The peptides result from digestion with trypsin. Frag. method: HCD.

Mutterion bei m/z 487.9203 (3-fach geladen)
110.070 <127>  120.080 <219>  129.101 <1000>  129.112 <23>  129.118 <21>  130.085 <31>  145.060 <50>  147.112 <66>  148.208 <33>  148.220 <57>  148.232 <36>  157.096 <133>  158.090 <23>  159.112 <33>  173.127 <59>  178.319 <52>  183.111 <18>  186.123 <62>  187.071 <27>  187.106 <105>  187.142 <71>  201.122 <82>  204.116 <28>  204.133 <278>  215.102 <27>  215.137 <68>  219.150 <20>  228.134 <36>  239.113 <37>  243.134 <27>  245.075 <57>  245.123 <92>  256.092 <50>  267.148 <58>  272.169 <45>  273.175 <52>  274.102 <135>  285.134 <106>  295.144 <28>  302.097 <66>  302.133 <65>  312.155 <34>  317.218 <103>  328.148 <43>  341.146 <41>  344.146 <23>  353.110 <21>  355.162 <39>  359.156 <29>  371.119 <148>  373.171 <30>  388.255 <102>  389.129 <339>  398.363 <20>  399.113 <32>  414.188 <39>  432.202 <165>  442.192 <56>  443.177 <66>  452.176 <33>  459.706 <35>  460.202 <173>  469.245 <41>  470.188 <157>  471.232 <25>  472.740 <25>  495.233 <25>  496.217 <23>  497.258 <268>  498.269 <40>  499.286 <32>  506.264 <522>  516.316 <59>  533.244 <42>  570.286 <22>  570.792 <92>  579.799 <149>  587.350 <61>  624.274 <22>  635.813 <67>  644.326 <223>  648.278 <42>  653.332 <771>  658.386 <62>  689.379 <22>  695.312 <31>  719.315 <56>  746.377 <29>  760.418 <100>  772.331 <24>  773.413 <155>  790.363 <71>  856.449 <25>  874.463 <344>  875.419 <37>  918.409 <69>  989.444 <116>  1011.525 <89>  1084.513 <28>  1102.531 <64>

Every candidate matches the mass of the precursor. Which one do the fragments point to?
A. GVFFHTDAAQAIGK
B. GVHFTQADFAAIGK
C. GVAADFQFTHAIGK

A; GVFFHTDAAQAIGK. Matched ions (b and y): 15 for A, 7 for B and 8 for C.

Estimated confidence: 99%
Ion assignments: [(110.070, "immonium H"), (120.080, "immonium F"), (129.101, "a2"), (130.085, "y1-NH3"), (147.112, "y1"), (157.096, "b2"), (159.112, "y3++"), (186.123, "y2-H2O"), (187.071, "int(DA)"), (187.106, "y2-NH3"), (204.133, "y2"), (239.113, "int(HT)"), (267.148, "int(FF-CO)"), (285.134, "int(FH)"), (295.144, "int(FF)"), (317.218, "y3"), (359.156, "int(TDAA)"), (388.255, "y4"), (432.202, "int(FFH)"), (497.258, "y10-H2O++"), (499.286, "y5-NH3"), (506.264, "y10++"), (516.316, "y5"), (570.286, "b5-H2O"), (570.792, "y11-H2O++"), (579.799, "y11++"), (587.350, "y6"), (644.326, "y12-H2O++"), (653.332, "y12++"), (658.386, "y7"), (773.413, "y8"), (856.449, "y9-H2O"), (874.463, "y9"), (1011.525, "y10")]